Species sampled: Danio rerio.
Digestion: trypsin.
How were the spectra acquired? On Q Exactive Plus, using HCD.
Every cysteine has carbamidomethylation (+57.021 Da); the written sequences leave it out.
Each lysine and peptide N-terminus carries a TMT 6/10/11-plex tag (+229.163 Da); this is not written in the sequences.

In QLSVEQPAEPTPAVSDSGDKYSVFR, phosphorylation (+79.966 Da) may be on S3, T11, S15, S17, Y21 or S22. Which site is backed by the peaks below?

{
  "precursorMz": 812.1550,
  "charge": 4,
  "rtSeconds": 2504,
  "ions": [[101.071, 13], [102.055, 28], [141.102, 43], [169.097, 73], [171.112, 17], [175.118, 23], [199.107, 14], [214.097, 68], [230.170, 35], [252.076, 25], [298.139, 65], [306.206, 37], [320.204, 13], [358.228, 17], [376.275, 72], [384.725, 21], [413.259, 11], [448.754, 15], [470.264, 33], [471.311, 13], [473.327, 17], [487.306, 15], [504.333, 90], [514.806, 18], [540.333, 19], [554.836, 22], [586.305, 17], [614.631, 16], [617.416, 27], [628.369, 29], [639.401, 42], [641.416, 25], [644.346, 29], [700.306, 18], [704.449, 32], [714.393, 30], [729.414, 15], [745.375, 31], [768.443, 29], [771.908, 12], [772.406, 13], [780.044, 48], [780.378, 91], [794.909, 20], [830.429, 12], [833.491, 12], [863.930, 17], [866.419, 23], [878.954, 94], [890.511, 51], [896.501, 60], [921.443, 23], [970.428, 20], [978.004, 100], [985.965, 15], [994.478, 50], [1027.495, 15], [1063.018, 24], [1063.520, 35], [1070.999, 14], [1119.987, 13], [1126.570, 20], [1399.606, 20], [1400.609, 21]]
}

The modified site is S3, giving QLS(ph)VEQPAEPTPAVSDSGDKYSVFR. It is S3, and not T11, that fits b(5) at 866.419, y(16)++ at 978.004 and b(6) at 994.478. Agreement with y(14)++ at 878.954, y(16)++ at 978.004 and b(6) at 994.478 is found for S3 but not for S15. Modification at S3 explains y(14)++ at 878.954, y(16)++ at 978.004 and b(6) at 994.478; modification at S17 does not.

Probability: 90%
Peak assignments:
| m/z | ion |
|---|---|
| 101.071 | imm. Q |
| 102.055 | imm. E |
| 175.118 | y(1) |
| 230.170 | cleaved tag |
| 298.139 | int(PAE) |
| 358.228 | b(1) |
| 471.311 | b(2) |
| 514.806 | y(6)++ |
| 540.333 | b(3)-H3PO4 |
| 586.305 | y(14)+++ |
| 639.401 | b(4)-H3PO4 |
| 644.346 | y(9)++ |
| 745.375 | y(11)++ |
| 768.443 | b(5)-H3PO4 |
| 794.909 | y(12)++ |
| 830.429 | y(13)++ |
| 866.419 | b(5) |
| 878.954 | y(14)++ |
| 896.501 | b(6)-H3PO4 |
| 978.004 | y(16)++ |
| 994.478 | b(6) |
| 1126.570 | y(19)++ |